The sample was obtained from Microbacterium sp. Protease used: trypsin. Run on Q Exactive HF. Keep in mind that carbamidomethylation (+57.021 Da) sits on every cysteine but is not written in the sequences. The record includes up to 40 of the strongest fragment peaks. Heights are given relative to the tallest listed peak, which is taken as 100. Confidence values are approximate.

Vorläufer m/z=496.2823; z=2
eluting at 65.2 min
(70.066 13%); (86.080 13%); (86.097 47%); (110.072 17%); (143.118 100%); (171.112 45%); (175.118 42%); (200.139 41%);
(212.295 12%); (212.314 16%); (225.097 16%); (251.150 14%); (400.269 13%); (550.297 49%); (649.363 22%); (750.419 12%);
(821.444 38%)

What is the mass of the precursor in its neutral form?
With 1.00728 as the proton mass, (m/z − 1.00728) × 2 = 990.550 Da.

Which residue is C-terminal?
R, arginine.

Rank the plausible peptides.
GIATVFVER, probability 99%

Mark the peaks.
86.097 [imm. L/I]; 143.118 [a2+]; 171.112 [b2+]; 175.118 [y1+]; 550.297 [y4+]; 649.363 [y5+]; 750.419 [y6+]; 821.444 [y7+]

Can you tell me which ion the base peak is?
The signal at m/z 143.118 corresponds to a2+, namely the first 2 residues (GI), charge 1+, minus CO.

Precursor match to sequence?
With a calculated m/z of 496.2822, the error comes to +0.2 ppm.